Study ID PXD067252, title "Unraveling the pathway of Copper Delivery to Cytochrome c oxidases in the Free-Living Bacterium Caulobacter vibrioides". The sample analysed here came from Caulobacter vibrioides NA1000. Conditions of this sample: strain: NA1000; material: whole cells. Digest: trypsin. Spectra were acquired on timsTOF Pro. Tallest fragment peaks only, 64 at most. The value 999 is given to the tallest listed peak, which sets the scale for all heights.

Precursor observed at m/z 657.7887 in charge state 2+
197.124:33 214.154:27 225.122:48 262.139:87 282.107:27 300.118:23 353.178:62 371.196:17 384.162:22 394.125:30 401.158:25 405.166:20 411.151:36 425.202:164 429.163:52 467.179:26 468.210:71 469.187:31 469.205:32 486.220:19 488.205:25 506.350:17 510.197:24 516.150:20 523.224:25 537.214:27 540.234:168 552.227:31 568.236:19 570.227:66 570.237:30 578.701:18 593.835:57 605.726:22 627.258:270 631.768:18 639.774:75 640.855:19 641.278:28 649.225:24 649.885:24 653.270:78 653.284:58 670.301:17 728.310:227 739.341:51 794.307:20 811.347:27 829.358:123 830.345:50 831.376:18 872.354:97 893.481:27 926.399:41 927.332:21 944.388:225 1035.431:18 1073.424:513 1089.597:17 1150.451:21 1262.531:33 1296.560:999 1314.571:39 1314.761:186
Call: QIEDTTSDYDK [very strong]
Theoretical neutral mass: 1313.5623 Da
Intensity explained: 50%
Bond coverage: 8 of 10
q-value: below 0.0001
Source protein: Chaperonin GroEL (groEL, B8H163)
Protein's organism: Caulobacter vibrioides
Ion assignments: 262.139 y2, 425.202 y3, 540.234 y4, 627.258 y5, 728.310 y6, 829.358 y7, 944.388 y8, 1073.424 y9, 537.214 y9^2, 371.196 b3, 486.220 b4, 811.347 y7-H2O, 225.122 b2-NH3, 353.178 b3-H2O, 468.210 b4-H2O, 469.187 b4-NH3, 570.237 b5-NH3, 670.301 b6-H2O, 872.354 b8-H2O, 1035.431 b9-H2O, 1150.451 b10-H2O, 214.154 a2, 1314.571 precursor, 394.125 int(DYD), 467.179 int(TSDY)